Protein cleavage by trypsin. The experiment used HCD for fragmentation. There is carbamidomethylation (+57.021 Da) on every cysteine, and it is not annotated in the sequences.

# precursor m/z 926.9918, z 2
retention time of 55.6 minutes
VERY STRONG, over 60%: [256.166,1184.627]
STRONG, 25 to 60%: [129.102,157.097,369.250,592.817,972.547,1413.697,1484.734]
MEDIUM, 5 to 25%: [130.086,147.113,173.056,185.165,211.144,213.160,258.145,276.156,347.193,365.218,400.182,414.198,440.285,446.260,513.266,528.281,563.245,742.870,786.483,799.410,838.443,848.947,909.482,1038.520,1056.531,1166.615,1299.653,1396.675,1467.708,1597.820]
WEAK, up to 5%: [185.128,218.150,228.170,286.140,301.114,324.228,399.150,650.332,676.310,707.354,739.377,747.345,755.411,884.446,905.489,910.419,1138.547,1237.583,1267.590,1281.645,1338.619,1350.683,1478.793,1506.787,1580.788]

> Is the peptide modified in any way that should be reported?
The answer is yes: carbamylation on the N-terminus.

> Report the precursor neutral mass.
Neutral mass = 2 × (m/z − 1.00728) = 1851.969 Da.

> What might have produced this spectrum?
1) [+43.0058]-IVLANDPDADRLAVAEK	secure

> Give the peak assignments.
- y11, 1184.627
- b2, 256.166
- b1, 157.097
- y14, 1484.734
- b3, 369.250
- a1, 129.102
- y13, 1413.697
- y11++, 592.817
- y9, 972.547
- y15, 1597.820
- y7, 786.483
- y3, 347.193
- y1, 147.113
- internal-VL, 213.160
- y12, 1299.653
- internal-LAND, 414.198
- y2-H2O, 258.145
- internal-VL-CO, 185.165
- y15++, 799.410
- y11-H2O, 1166.615
- y14++, 742.870
- y13-NH3, 1396.675
- y16++, 848.947
- y14-NH3, 1467.708
- y1-NH3, 130.086
- y2, 276.156
- b4, 440.285
- y4, 446.260
- internal-AND, 301.114
- b14, 1506.787
- y13++, 707.354
- y12-H2O, 1281.645
- y12++, 650.332
- a14, 1478.793
- y15-NH3, 1580.788
- a2, 228.170
- internal-LA, 185.128
- internal-DPDA, 399.150